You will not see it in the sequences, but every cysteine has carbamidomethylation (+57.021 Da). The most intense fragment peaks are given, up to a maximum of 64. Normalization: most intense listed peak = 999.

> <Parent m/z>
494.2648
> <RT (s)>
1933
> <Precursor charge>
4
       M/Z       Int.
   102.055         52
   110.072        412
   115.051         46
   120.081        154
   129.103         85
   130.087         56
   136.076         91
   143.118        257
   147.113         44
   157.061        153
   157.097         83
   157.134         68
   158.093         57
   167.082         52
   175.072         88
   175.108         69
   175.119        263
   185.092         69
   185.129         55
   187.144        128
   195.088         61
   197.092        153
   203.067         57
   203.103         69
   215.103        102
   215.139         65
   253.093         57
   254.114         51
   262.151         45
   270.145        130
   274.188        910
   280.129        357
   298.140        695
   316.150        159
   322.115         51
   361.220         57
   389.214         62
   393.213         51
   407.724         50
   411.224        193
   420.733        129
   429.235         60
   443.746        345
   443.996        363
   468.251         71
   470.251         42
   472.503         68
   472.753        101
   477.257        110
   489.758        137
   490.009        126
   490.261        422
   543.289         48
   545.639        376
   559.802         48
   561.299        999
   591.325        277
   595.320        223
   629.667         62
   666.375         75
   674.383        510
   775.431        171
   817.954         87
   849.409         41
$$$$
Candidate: SDHGFVK(+14.02)ALRPFDEVSR
Confidence: 90%
Mods: methylation on K7
Formula: C88H136N26O26
Monoisotopic mass: 1973.0119 Da
Intensity explained: 46%
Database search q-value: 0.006
Neutral mass: 1973.030 Da
Order taken from the database: G4-V6, L9-R10, P11-D13
Ions assigned: 102.055 -> immonium E; 110.072 -> immonium H; 120.081 -> immonium F; 158.093 -> y1-NH3; 175.072 -> a2; 175.119 -> y1; 203.067 -> b2; 262.151 -> y2; 298.140 -> int. EVS-H2O; 316.150 -> int. EVS; 322.115 -> b3-H2O; 361.220 -> y3; 443.746 -> y15⁴⁺; 443.996 -> y15⁴⁺ isotope; 472.503 -> y16⁴⁺; 472.753 -> y16⁴⁺ isotope; 489.758 -> precursor-H2O⁴⁺; 490.009 -> precursor-NH3⁴⁺; 490.261 -> y4; 545.639 -> y14³⁺; 559.802 -> y9²⁺; 591.325 -> y15³⁺; 595.320 -> y10²⁺; 629.667 -> y16³⁺; 666.375 -> y11²⁺; 817.954 -> y14²⁺; 849.409 -> y7

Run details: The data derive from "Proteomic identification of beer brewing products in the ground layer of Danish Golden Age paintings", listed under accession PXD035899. Conditions of this sample: material: painting ground layer (canvas). The digestion used trypsin. Instrument used: Q Exactive HF. Fragmentation used: HCD.